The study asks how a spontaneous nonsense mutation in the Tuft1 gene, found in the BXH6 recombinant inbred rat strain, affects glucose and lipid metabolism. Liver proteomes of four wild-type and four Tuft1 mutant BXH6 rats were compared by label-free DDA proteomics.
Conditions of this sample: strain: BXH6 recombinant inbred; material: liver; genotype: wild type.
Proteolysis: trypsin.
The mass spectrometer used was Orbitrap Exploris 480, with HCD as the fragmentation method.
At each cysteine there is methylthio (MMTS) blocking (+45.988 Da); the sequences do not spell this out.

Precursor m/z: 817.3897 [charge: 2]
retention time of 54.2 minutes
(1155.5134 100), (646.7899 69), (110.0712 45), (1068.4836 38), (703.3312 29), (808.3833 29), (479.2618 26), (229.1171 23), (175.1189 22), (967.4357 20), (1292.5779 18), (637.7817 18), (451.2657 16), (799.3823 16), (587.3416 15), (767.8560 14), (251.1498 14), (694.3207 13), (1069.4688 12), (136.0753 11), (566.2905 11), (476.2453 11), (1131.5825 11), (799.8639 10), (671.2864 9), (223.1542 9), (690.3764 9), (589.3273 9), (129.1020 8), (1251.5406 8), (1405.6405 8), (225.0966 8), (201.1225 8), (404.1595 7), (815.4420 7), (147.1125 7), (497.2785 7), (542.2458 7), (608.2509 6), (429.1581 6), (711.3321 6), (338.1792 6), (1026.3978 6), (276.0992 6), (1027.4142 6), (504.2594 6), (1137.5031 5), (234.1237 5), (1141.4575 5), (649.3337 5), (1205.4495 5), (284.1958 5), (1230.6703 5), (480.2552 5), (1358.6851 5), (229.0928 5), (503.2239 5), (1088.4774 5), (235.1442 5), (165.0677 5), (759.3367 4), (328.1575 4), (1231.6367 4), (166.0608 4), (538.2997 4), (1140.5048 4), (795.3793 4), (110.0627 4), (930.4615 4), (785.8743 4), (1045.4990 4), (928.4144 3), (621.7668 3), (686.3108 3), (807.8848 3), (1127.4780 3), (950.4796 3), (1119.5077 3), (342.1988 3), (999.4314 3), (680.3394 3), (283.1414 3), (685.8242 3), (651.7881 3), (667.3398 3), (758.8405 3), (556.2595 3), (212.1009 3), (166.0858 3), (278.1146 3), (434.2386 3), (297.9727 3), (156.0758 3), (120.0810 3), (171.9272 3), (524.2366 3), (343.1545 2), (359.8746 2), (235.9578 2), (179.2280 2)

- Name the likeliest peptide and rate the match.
  VELHSTCQTISVDR, secure

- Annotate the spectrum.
  - 175.12: y(1)
- 476.25: y(4)
- 589.33: y(5)
- 690.38: y(6)
- 967.44: y(8)
- 1068.48: y(9)
- 1155.51: y(10)
- 1292.58: y(11)
- 646.79: y(11)^2+
- 1405.64: y(12)
- 703.33: y(12)^2+
- 767.86: y(13)^2+
- 229.12: b(2)
- 342.20: b(3)
- 479.26: b(4)
- 566.29: b(5)
- 667.34: b(6)
- 1137.50: y(10)-H2O
- 637.78: y(11)-H2O^2+
- 694.32: y(12)-H2O^2+
- 758.84: y(13)-H2O^2+
- 759.34: y(13)-NH3^2+
- 649.33: b(6)-H2O
- 1027.41: b(9)-H2O
- 1140.50: b(10)-H2O
- 201.12: a(2)
- 451.27: a(4)
- 538.30: a(5)
- 808.38: p-H2O^2+
- 223.15: int(LH-CO)
- 225.10: int(HS)
- 251.15: int(LH)
- 338.18: int(LHS)
- 110.07: Imm-H